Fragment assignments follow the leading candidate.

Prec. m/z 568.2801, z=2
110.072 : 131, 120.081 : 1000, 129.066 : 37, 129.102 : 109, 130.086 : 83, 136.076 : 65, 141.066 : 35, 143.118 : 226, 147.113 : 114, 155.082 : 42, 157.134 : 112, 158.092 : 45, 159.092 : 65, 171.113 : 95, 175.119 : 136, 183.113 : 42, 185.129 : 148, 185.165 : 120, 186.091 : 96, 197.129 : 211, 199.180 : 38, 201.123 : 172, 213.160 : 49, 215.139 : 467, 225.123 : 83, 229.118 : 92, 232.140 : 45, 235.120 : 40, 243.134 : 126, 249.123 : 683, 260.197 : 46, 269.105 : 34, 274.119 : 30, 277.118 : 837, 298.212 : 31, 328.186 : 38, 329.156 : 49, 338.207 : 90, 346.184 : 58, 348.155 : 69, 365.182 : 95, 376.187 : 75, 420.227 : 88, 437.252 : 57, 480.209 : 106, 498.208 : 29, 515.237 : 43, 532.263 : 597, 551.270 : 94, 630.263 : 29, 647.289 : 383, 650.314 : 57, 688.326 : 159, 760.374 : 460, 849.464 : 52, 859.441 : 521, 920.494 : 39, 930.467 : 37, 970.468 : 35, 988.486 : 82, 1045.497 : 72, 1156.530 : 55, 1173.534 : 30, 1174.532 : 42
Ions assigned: y1 at 175.12, y2 at 232.14, y3 at 346.18, y4 at 532.26, y5 at 647.29, y6 at 760.37, y7 at 859.44, y8 at 988.49, b2 at 277.12, b3 at 376.19, y1-NH3 at 158.09, y3-NH3 at 329.16, y4-NH3 at 515.24, y5-NH3 at 630.26, y8-H2O at 970.47, a2 at 249.12, VL-CO internal at 185.17, EV-CO internal at 201.12, VL internal at 213.16, EV internal at 229.12, VLD internal at 328.19, immonium F at 120.08, immonium W at 159.09
Likeliest peptide: FEVLDWNGR (confidence 99%)
Formula: C52H74N14O15
Intensity explained: 61%
Backbone bonds with an ion: 8 of 8
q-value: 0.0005
Observed mass: 1134.546 Da

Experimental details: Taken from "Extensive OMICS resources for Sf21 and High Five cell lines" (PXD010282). The study covers Spodoptera frugiperda and Trichoplusia ni. The sample: strain: Sf21; material: cells; extract: tryptic peptides, high pH reversed-phase prefractionated; method: MaxQuant Andromeda peak list, HCD FTMS. Enzymatic digestion was performed using trypsin. Multiply charged fragments may be listed at their singly charged m/z, since the data were charge-deconvoluted.